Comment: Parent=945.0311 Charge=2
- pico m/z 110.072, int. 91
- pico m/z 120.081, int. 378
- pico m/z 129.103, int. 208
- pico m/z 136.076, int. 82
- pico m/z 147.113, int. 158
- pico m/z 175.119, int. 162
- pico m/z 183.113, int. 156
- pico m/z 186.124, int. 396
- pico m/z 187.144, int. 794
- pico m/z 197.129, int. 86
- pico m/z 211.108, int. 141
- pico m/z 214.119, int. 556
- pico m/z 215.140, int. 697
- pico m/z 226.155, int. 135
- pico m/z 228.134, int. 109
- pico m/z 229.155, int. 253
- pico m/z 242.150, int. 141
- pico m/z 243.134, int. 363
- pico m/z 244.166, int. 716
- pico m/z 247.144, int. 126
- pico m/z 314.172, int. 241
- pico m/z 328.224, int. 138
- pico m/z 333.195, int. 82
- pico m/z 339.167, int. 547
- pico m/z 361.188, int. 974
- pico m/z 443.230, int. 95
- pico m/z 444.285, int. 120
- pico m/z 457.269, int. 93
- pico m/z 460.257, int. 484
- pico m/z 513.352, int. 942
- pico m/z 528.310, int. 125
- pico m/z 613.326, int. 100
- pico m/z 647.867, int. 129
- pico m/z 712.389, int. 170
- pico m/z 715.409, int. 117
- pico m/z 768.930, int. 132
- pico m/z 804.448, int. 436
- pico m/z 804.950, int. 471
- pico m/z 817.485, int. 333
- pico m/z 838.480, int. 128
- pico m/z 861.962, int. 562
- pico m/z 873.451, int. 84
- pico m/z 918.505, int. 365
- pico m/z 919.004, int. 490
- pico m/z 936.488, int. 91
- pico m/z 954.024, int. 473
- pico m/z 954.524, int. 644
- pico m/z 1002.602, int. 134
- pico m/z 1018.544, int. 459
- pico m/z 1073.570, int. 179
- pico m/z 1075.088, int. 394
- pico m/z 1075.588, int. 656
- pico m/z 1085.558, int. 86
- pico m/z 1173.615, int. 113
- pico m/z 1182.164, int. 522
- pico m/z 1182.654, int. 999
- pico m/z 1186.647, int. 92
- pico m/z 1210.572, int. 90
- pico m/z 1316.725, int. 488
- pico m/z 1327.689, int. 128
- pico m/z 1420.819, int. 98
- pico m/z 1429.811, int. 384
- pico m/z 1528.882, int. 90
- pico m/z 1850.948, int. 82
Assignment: NVFVIGEQGKPYISLPK
Confidence in the match: 99%
Mods: none; Molecular formula: C89H141N21O24; Calculated mass: 1888.0458 Da; Precursor error: +1.0 ppm; Intensity explained: 31%; Bonds covered: 9 of 16; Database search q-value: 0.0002; From protein: Small ribosomal subunit protein eS4B (RPS4B, P0CX36); Location: 224-240; Species: Saccharomyces cerevisiae; Peptide ends: one end was not made by the enzyme; Residues the ladder does not order: N1-V2, G6-Q8, G9-K10, P11-I13, S14-L15
Marked peaks: {"361.188": "b3", "244.166": "y2", "214.119": "b2", "1316.725": "y12", "460.257": "b4", "186.124": "a2", "1429.811": "y13", "120.081": "F immonium", "817.485": "y7", "129.103": "y1-H2O", "147.113": "y1", "226.155": "y2-H2O", "1002.602": "y9", "838.480": "y15++", "444.285": "y4", "715.409": "y13++", "443.230": "b4-NH3", "1528.882": "y14", "333.195": "a3", "136.076": "Y immonium"}

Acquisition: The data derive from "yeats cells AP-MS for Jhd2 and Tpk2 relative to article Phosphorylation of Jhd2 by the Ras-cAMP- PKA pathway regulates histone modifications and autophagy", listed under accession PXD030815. Biological source: Saccharomyces cerevisiae. Recorded for this sample: material: affinity-purified protein complexes from cell lysate; medium: YPD rich medium; time: grown to OD600 1.0; extract: anti-FLAG or IgG bead affinity purification, on-bead trypsin digest. The peptides come from proteins digested with trypsin. The mass spectrometer used was Q Exactive HF, with HCD as the fragmentation method.